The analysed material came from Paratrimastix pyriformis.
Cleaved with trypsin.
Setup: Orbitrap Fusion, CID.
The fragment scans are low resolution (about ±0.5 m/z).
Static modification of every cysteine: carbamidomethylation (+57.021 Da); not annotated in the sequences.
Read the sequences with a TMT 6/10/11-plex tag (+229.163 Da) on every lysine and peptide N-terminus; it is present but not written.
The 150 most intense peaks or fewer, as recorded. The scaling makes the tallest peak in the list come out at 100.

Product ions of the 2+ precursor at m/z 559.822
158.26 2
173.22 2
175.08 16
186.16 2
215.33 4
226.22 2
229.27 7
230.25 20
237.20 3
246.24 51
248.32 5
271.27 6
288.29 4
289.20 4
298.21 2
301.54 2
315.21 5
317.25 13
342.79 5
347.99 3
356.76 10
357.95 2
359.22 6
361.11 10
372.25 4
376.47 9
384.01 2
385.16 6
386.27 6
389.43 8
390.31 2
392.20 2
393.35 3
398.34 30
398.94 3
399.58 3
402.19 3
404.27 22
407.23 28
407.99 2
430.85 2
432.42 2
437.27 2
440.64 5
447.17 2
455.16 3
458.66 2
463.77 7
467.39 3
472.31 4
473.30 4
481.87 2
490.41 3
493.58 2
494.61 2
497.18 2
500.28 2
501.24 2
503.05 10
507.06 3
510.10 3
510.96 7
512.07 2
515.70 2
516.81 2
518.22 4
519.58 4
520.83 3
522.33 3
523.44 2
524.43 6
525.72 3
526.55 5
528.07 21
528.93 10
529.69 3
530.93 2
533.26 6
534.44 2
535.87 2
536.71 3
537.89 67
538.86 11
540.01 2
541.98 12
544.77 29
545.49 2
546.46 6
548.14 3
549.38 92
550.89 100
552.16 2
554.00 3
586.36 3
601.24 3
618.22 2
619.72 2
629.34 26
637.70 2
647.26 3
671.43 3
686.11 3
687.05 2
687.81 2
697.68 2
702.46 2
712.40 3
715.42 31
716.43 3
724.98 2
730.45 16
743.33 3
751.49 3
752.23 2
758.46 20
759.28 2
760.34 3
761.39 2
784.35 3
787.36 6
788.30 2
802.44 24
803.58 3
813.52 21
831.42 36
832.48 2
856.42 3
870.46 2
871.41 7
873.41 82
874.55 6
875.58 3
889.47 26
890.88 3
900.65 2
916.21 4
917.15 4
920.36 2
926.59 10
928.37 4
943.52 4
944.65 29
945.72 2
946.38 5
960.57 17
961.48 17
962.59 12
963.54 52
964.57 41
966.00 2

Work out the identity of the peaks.
y1 at 175.08; y2 at 288.29; y6 at 715.42; y7 at 802.44; b1 at 317.25; b2 at 404.27; b3 at 501.24; b4 at 629.34; b5 at 730.45; b6 at 831.42; b7 at 944.65; y3-NH3 at 372.25; y4-H2O at 472.31; b2-H2O at 386.27; b5-H2O at 712.40; b6-H2O at 813.52; b7-H2O at 926.59; a1 at 289.20; p-H2O++ at 550.89; y6 iso1 at 716.43; y7 iso1 at 803.58; b6 iso1 at 832.48; b7 iso1 at 945.72

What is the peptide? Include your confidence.
SSPQTTIR - almost certain, 99%

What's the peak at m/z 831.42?
m/z 831.42 is due to b6, that is, the first 6 residues (SSPQTT), charge 1+.

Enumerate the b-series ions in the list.
b1, b2, b3, b4, b5, b6 and b7.

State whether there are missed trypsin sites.
No missed cleavages.

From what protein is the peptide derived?
RNA helicase (PAPYR_675, A0ABQ8UU70), residues 141 to 148.